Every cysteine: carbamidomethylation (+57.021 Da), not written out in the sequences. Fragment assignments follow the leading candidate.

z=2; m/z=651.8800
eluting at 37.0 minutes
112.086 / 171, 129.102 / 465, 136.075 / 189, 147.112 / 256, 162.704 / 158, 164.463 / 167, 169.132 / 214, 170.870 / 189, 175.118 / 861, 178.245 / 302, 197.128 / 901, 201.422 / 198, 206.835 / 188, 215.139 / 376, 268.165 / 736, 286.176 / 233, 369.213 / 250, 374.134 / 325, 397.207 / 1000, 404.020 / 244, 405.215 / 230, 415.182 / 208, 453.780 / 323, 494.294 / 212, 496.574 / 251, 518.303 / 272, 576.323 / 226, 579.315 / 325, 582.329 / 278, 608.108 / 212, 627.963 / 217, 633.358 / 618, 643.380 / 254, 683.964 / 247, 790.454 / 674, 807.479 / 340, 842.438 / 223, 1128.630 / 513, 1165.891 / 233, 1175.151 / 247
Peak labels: 175.12 [y1], 807.48 [y6], 453.78 [y7++], 518.30 [y8++], 582.33 [y10++], 197.13 [b2], 268.17 [b3], 397.21 [b4], 1128.63 [b10], 576.32 [y4-NH3], 790.45 [y6-NH3], 579.32 [b6-H2O], 169.13 [a2], 369.21 [a4], 215.14 [internal TL], 112.09 [imm R-NH3], 136.08 [imm Y]
Likeliest peptide: (+26.02)-LGAEVTLVYRR
ID confidence: fairly high, 90%
Could also be: none in contention
Modified residues: an acetaldehyde adduct on the N-terminus
Monoisotopic mass: 1301.7456 Da
Matched intensity: 57%
Backbone bonds with an ion: 6 of 10
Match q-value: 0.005

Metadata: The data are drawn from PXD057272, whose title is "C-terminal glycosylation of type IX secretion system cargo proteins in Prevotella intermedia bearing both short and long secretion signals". Organism: Prevotella intermedia ATCC 25611 = DSM 20706. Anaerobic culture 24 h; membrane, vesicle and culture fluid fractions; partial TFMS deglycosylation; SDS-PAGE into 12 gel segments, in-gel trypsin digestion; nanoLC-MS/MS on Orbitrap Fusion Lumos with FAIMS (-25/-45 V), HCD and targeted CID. Sample details: strain: ATCC 25611; medium: brain-heart infusion and tryptic soy broth with hemin, vitamin K and cysteine; time: 24 h growth. Proteins were subjected to digestion with trypsin. Source instrument: Orbitrap Fusion Lumos.